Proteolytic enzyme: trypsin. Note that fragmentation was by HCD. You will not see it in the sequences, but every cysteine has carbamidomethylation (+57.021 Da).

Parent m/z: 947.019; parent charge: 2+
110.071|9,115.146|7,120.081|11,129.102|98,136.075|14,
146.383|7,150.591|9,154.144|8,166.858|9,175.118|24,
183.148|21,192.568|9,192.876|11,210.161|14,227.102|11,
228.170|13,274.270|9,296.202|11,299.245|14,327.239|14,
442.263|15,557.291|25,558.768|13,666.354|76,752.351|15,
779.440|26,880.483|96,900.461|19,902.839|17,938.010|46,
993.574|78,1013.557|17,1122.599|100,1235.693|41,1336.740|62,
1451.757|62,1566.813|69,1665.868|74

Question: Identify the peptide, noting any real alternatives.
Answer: KVVDDTLELTLGSTVFR
Certainty: near certain, 99%

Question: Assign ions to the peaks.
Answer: immonium F = 120.081, y1 = 175.118, b2-H2O = 210.161, b2 = 228.170, a3 = 299.245, b3 = 327.239, b4 = 442.263, b5 = 557.291, y6 = 666.354, y7 = 779.440, y8 = 880.483, b8 = 900.461, precursor-H2O 2+ = 938.010, y9 = 993.574, b9 = 1013.557, y10 = 1122.599, y11 = 1235.693, y12 = 1336.740, y13 = 1451.757, y14 = 1566.813, y15 = 1665.868